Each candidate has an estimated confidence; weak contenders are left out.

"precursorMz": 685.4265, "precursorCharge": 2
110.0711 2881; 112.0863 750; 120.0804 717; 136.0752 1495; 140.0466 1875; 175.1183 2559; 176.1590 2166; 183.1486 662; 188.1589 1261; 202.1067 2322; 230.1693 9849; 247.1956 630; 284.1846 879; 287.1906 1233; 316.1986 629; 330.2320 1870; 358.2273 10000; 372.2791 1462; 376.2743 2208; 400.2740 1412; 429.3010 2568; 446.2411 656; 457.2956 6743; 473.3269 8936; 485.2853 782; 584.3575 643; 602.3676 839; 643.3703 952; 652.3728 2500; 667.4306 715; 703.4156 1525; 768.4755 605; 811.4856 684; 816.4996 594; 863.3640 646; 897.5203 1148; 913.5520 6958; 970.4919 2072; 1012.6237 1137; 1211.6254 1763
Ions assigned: 376.2743 -> y_1 | 473.3269 -> y_2 | 602.3676 -> y_3 | 703.4156 -> y_4 | 816.4996 -> y_5 | 913.5520 -> y_6 | 1012.6237 -> y_7 | 358.2273 -> b_1 | 457.2956 -> b_2 | 667.4306 -> b_4 | 768.4755 -> b_5 | 897.5203 -> b_6 | 584.3575 -> y_3-H2O | 330.2320 -> a_1 | 429.3010 -> a_2 | 230.1693 -> whole tag
Top hit: (tmt)-QVPLTEPK(tmt) (prob. 0.99)
Chemical formula: C57[13C]8H110N12[15N]2O17
Calculated monoisotopic mass: 1368.8382 Da
Explained intensity: 63%
Bond coverage: 7 of 7
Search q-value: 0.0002
Species: Nematostella vectensis
Observed mass: 1368.838 Da

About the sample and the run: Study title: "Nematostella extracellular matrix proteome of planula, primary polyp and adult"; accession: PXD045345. Species of origin: Nematostella vectensis. Conditions of this sample: material: decellularized mesoglea (extracellular matrix). enzyme=trypsin. Note that the instrument was Q Exactive.